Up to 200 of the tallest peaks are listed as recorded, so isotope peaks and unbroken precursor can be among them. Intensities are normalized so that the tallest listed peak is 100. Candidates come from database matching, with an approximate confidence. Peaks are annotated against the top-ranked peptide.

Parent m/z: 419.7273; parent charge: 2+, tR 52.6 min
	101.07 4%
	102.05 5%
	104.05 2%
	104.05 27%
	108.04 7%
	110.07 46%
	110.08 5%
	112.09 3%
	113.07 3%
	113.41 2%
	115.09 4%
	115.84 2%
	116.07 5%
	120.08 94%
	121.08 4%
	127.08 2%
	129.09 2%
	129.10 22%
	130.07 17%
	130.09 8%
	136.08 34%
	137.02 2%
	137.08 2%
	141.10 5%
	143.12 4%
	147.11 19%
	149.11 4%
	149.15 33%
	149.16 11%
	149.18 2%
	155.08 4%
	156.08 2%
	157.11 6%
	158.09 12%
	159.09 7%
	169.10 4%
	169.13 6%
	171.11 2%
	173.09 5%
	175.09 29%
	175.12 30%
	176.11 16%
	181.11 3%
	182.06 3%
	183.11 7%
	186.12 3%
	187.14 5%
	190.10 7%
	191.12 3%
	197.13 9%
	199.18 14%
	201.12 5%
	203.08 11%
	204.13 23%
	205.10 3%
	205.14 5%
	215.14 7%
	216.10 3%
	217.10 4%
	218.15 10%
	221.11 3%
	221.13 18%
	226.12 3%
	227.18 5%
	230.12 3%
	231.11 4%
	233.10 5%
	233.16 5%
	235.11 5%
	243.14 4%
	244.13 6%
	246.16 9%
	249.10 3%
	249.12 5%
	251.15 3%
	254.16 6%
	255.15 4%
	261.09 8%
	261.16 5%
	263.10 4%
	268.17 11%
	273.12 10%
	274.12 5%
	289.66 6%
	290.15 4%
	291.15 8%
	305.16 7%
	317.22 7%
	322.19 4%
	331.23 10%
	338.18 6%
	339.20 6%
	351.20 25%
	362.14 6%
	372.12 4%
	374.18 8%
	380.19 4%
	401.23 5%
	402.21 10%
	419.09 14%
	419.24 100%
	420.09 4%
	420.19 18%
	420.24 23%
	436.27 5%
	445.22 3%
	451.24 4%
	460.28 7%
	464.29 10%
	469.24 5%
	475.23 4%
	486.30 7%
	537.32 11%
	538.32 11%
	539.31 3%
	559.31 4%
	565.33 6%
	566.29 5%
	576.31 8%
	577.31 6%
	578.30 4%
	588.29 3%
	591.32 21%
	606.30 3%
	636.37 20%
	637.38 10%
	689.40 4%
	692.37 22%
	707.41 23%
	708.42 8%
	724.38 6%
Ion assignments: 147.11 (y1+ +K), 204.13 (y2+ +G), 351.20 (y3+ +F), 464.29 (y4+ +L), 565.33 (y5+ +T), 636.37 (y6+ +A), 707.41 (y7+ +A), 203.08 (b2+ +MA), 129.10 (y1-H2O+), 130.09 (y1-NH3+), 186.12 (y2-H2O+), 689.40 (y7-H2O+), 175.09 (a2+), 226.12 (int. AAT-H2O), 244.13 (int. AAT), 104.05 (immonium M), 120.08 (immonium F), 121.08 (immonium F iso1), 205.14 (y2+ iso1), 637.38 (y6+ iso1), 708.42 (y7+ iso1)
Likeliest peptide: MAATLFGK
Match probability: 99%
Chemical formula: C38H63N9O10S; Calculated monoisotopic mass: 837.4419 Da; Intensity explained: 28%; Cleavages seen: 7 of 7; Species: Homo sapiens; Neutral mass: 837.440 Da

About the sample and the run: Taxon: Homo sapiens. Recorded for this sample: material: retinal pigment epithelium, organelle-enriched fraction; clinical group: early AMD (Minnesota Grading System stage 2). The enzyme used for digestion was trypsin. Instrument of acquisition: Orbitrap Fusion Lumos.